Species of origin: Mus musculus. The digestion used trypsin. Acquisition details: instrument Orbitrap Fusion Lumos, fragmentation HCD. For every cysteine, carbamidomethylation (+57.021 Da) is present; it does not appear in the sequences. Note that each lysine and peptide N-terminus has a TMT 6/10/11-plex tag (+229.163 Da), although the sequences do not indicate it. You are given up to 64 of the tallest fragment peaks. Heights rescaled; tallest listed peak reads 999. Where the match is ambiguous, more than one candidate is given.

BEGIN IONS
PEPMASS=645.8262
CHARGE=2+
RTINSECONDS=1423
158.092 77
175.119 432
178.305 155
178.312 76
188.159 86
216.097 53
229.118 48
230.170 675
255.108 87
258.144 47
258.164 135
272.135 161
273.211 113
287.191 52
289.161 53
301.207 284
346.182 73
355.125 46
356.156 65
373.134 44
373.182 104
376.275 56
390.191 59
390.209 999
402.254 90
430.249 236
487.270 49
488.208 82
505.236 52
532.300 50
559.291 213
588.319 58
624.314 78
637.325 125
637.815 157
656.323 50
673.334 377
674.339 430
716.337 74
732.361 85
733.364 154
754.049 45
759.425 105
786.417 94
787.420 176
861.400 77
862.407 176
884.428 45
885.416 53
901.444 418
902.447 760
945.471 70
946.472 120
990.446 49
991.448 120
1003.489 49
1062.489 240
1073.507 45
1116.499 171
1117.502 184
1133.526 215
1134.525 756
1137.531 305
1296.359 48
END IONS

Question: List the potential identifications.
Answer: AEENLDTNR [almost certain]

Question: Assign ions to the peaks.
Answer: 175.119 y1, 289.161 y2, 390.209 y3, 505.236 y4, 732.361 y6, 861.400 y7, 990.446 y8, 301.207 b1, 430.249 b2, 559.291 b3, 673.334 b4, 786.417 b5, 901.444 b6, 158.092 y1-NH3, 272.135 y2-NH3, 373.182 y3-NH3, 488.208 y4-NH3, 273.211 a1, 402.254 a2, 355.125 EEN-H2O internal, 373.134 EEN internal, 230.170 cleaved tag

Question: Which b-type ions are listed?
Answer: b1, b2, b3, b4, b5 and b6.

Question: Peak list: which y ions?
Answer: y1, y2, y3, y4, y6, y7 and y8.

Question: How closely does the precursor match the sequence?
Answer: Compared with the calculated m/z (645.8280), the error amounts to -2.8 ppm.